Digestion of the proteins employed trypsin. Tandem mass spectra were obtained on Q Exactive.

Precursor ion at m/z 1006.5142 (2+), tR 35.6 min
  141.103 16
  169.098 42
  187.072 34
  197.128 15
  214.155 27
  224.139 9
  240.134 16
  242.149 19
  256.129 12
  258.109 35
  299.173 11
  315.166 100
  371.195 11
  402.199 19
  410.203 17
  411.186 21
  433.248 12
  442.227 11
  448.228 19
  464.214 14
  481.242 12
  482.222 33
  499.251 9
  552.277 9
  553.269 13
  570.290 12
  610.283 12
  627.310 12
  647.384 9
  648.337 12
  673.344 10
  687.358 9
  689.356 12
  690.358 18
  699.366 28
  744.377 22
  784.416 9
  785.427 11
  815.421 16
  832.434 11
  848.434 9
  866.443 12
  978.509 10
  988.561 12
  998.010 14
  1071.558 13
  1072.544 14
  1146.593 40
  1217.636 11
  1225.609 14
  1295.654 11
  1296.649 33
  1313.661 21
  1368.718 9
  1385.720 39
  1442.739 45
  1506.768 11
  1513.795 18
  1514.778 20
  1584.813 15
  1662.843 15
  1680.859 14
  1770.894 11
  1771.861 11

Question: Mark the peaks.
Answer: 315.166 is y4 | 402.199 is y5 | 699.366 is y8 | 978.509 is y11 | 1146.593 is y13 | 1217.636 is y14 | 1385.720 is y16 | 1442.739 is y17 | 1513.795 is y18 | 1584.813 is y19 | 1770.894 is y21 | 242.149 is b2 | 299.173 is b3 | 499.251 is b5 | 570.290 is b6 | 627.310 is b7 | 866.443 is b10 | 1313.661 is b15 | 224.139 is b2-H2O | 410.203 is b4-H2O | 411.186 is b4-NH3 | 481.242 is b5-H2O | 482.222 is b5-NH3 | 552.277 is b6-H2O | 553.269 is b6-NH3 | 610.283 is b7-NH3 | 848.434 is b10-H2O | 1225.609 is b14-NH3 | 1295.654 is b15-H2O | 1296.649 is b15-NH3 | 648.337 is b15-H2O²⁺ | 1506.768 is b17-NH3 | 214.155 is a2 | 998.010 is precursor-NH3²⁺ | 141.103 is internal PA-CO | 169.098 is internal PA | 187.072 is internal GE | 240.134 is internal PAA | 256.129 is internal SPA | 258.109 is internal GEA | 371.195 is internal LGEA | 448.228 is internal PAHAA

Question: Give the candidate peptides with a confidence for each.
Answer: QLGEAAGPAAPAHAAPISSPAAG 99%